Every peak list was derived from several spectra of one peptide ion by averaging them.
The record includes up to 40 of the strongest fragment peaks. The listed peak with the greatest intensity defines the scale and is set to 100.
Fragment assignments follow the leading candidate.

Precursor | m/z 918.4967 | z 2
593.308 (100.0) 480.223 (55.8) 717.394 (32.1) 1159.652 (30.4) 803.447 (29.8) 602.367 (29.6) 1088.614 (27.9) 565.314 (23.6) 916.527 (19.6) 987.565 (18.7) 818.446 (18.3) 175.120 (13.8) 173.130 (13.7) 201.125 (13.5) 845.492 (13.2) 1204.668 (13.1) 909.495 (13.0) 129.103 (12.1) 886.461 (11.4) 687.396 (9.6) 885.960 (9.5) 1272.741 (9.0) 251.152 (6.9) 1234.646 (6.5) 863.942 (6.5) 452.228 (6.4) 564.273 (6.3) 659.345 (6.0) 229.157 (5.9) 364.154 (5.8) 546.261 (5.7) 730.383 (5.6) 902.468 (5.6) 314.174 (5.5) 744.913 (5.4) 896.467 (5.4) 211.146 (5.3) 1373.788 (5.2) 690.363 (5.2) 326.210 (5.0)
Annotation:
* 173.130 = a2
* 175.120 = y1
* 201.125 = b2
* 364.154 = FDT internal
* 546.261 = b5-H2O
* 564.273 = b5
* 602.367 = y6
* 659.345 = b6-H2O
* 687.396 = y14++
* 717.394 = y7
* 730.383 = b7-H2O
* 744.913 = y15++
* 818.446 = y16++
* 845.492 = y8
* 902.468 = b9-H2O
* 909.495 = p-H2O++
* 916.527 = y9
* 987.565 = y10
* 1088.614 = y11
* 1159.652 = y12
* 1234.646 = b12
* 1272.741 = y13
* 1373.788 = y14
Top candidate: TVFDTLATAAKN(deam)GTAVVR (0.99)
Mods: deamidation on N12
Share of listed intensity explained: 51%
Cleavages seen: 12 of 17
Residues whose order the peaks leave open: T1-V2, G13-V17

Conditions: The sample material stems from Escherichia coli. Which fragmentation method? HCD.